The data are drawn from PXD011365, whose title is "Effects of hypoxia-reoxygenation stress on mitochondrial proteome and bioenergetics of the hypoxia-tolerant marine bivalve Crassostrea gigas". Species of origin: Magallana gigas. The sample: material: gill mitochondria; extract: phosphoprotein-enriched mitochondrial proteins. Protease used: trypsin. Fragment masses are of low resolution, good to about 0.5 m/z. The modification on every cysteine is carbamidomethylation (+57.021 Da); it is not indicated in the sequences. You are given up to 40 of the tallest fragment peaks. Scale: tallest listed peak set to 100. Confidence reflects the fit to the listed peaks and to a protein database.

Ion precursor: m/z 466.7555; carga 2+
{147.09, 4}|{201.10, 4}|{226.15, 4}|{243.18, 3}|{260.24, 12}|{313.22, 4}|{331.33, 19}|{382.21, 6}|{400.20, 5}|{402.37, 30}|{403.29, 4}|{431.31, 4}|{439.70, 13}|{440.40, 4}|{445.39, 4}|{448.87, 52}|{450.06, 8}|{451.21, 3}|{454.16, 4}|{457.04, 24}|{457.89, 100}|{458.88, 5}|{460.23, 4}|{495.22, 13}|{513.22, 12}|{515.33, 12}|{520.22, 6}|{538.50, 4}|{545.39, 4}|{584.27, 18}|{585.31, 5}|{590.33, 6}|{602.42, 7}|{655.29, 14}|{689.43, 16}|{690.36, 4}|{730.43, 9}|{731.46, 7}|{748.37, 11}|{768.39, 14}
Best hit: ENSSLAALK, probability 99%
PTMs: none | Explained intensity: 57% | Neutral mass: 931.496 Da | Residues the ladder does not order: E1-N2
Assignments:
147.09	y1
260.24	y2
331.33	y3
402.37	y4
515.33	y5
689.43	y7
243.18	y2-NH3
226.15	b2-H2O
313.22	b3-H2O
400.20	b4-H2O
513.22	b5-H2O
584.27	b6-H2O
655.29	b7-H2O
768.39	b8-H2O
457.89	p-H2O++
403.29	y4 isotope
690.36	y7 isotope